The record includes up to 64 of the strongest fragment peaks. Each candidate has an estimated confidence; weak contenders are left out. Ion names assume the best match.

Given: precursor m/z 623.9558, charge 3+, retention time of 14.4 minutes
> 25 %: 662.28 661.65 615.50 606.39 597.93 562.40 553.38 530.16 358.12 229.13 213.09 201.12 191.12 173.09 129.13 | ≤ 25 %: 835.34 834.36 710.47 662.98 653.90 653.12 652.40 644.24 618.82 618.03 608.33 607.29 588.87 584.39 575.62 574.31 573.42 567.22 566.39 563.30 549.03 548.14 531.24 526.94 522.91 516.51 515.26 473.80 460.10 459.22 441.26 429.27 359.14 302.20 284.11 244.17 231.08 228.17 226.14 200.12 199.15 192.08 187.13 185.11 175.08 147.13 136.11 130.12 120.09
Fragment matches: 136.11 = imm. Y | 191.12 = y2 | 226.14 = b2-H2O | 244.17 = b2 | 284.11 = b3-NH3 | 302.20 = y3-H2O | 429.27 = b4 | 526.94 = b9 2+ | 548.14 = y5 | 553.38 = b10-H2O 2+ | 562.40 = b10 2+ | 597.93 = b11 2+ | 661.65 = b12 2+ | 710.47 = b13 2+
Possible sequences:
* DKGKYTEETAAQPMETA [firm]
Elemental formula: C78H124N20O31S; Mass error: -0.3 ppm; Matched intensity: 29%; Backbone bonds with an ion: 8 of 16; Observed mass: 1868.846 Da

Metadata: The study's record names Drosophila melanogaster and Homo sapiens. Digest: trypsin. MS used: Orbitrap Fusion. The fragment scans are low resolution (about ±0.5 m/z).